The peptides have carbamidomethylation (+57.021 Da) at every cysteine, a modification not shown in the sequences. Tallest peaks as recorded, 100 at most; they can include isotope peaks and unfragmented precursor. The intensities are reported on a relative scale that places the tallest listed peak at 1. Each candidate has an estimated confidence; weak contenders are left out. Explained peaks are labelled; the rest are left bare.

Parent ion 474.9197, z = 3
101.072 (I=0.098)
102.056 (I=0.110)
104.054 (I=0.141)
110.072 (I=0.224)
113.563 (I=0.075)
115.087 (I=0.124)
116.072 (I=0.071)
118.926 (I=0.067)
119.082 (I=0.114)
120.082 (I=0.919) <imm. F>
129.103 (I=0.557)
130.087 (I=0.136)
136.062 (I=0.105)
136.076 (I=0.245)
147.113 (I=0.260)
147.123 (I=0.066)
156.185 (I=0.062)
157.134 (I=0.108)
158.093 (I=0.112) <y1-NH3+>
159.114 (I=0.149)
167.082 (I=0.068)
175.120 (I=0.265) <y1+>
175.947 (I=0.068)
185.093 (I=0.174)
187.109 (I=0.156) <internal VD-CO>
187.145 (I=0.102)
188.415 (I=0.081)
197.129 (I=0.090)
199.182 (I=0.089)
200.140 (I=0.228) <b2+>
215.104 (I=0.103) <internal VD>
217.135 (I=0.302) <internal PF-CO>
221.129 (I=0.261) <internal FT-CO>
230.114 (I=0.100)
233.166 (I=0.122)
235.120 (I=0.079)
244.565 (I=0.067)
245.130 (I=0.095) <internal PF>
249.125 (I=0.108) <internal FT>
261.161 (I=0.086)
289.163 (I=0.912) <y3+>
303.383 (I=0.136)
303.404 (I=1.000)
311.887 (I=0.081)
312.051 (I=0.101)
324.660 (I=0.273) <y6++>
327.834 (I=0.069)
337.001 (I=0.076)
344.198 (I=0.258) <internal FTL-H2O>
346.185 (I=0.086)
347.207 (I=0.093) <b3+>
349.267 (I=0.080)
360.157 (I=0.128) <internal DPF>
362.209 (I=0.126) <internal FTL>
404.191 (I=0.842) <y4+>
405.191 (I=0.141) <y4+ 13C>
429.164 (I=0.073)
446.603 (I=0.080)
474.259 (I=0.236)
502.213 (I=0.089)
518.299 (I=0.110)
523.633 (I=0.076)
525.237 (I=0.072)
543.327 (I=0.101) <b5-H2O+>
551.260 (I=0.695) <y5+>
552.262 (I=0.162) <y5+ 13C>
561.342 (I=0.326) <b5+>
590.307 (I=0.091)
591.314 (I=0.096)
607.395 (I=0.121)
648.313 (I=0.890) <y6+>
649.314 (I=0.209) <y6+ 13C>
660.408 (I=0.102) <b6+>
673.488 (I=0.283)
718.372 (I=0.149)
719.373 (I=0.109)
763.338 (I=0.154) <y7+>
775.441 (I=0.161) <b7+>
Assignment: AKFTLVDPFDGGR
Assignment confidence: confident
PTMs: none | Formula: C65H99N17O19 | Theoretical neutral mass: 1421.7303 Da | Explained intensity: 54% | Bond coverage: 9 of 12 | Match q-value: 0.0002 | Protein's organism: Drosophila melanogaster | Observed mass: 1421.737 Da | Order not shown by the fragments: A1-K2, T4-L5

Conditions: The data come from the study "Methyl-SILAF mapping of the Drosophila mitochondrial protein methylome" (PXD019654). Species of origin: Drosophila melanogaster. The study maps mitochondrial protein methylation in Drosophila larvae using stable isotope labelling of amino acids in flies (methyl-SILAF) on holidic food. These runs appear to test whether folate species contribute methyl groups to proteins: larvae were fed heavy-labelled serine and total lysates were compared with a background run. Digestion enzyme: trypsin. Fragmented using HCD.